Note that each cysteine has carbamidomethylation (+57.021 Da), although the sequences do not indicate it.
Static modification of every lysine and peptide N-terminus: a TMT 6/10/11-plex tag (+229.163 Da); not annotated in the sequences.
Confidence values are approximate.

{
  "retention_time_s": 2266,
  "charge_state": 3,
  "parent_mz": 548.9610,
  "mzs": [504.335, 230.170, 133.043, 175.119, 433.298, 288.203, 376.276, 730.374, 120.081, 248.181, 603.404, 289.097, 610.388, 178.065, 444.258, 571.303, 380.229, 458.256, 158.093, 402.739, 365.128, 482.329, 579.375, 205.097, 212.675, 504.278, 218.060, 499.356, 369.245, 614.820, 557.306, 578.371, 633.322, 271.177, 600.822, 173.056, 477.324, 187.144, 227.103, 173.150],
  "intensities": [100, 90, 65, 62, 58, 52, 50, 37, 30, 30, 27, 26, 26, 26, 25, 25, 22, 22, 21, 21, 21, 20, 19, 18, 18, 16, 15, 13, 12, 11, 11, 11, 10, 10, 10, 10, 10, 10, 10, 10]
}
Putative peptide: RLQCQPESELR, 99%
Calculated monoisotopic mass: 1643.8616 Da; Bond coverage: 7 of 10; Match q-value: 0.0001; Species: Mus musculus; Precursor neutral mass: 1643.861 Da; Order not fixed by the main ion series: R1-L2, Q3-Q5
Explained peaks:
- 133.043: immonium C(cam)
- 158.093: y1-NH3
- 175.119: y1
- 230.170: intact tag
- 271.177: y2-NH3
- 288.203: y2
- 458.256: b5++
- 482.329: b2-NH3
- 499.356: b2
- 504.278: y4
- 571.303: b7++
- 610.388: b3-NH3
- 614.820: b8++
- 633.322: y5
- 730.374: y6

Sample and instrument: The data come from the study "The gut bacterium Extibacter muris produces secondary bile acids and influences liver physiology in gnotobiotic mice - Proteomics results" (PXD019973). The sample was taken from Mus musculus. Sample conditions: material: liver. Enzyme used for proteolysis: trypsin. Measured on Q Exactive HF.